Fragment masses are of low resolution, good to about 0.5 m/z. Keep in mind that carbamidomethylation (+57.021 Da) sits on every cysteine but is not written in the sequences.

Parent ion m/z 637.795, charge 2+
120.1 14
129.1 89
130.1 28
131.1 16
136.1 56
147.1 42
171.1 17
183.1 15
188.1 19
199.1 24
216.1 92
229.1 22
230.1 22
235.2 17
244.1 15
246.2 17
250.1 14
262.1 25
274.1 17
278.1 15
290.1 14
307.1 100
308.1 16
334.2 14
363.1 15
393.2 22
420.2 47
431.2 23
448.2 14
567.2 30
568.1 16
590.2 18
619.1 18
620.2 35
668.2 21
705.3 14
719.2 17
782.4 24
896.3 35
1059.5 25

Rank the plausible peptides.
{"TNYNNTFICK": 0.99}

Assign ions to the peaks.
y_1: 147.1
y_2: 307.1
y_3: 420.2
y_4: 567.2
y_5: 668.2
y_6: 782.4
y_7: 896.3
y_8: 1059.5
b_2: 216.1
y_1-H2O: 129.1
y_2-NH3: 290.1
b_2-NH3: 199.1
b_5-NH3: 590.2
a_2: 188.1
imm(F): 120.1
imm(Y): 136.1

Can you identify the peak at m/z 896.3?
The signal at m/z 896.3 corresponds to y_7, namely the last 7 residues (NNTFICK), charge 1+.